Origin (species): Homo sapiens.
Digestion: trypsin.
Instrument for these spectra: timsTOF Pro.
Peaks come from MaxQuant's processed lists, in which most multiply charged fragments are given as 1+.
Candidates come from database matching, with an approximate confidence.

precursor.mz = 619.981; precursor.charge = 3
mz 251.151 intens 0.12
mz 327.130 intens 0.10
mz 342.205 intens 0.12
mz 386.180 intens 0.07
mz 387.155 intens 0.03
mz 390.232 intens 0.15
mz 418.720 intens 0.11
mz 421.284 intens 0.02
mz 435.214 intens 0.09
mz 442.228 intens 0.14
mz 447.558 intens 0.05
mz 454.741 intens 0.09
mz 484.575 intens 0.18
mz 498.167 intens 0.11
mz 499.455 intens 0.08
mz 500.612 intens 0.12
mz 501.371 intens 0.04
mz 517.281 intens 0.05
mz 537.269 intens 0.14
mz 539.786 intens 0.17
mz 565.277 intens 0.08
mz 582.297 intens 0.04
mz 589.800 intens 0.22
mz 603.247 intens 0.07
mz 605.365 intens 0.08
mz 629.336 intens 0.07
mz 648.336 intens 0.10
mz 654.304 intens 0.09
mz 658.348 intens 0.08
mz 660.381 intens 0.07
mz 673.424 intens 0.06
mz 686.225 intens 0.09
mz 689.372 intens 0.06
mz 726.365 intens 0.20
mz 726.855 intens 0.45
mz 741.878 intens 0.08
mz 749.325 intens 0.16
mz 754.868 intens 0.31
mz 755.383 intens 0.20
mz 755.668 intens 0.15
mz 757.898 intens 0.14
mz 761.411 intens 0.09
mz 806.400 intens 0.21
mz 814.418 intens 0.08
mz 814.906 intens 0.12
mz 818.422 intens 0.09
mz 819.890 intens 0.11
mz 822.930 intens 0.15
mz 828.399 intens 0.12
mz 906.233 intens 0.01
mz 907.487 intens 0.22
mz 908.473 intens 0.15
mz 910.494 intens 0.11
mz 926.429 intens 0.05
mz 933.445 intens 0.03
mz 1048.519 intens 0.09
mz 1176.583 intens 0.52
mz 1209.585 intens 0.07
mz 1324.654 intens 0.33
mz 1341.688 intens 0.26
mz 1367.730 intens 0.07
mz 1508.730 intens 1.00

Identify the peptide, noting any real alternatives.
* HLISTHFAPGDFQGFAL - 99%

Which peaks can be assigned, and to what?
1508.730 -> b14; 1176.583 -> b11; 754.868 -> b14++; 907.487 -> b8; 726.365 -> b13++; 251.151 -> b2; 828.399 -> b15++; 819.890 -> b15-NH3++; 418.720 -> b7++; 818.422 -> b7-H2O; 386.180 -> internal THF; 689.372 -> b6; 933.445 -> y9-H2O

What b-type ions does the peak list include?
b2, b6, b7, b8, b11, b13, b14 and b15.

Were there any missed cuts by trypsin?
Zero missed sites.

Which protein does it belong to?
Basement membrane-specific heparan sulfate proteoglycan core protein (HSPG2, P98160), residues 1342 to 1358.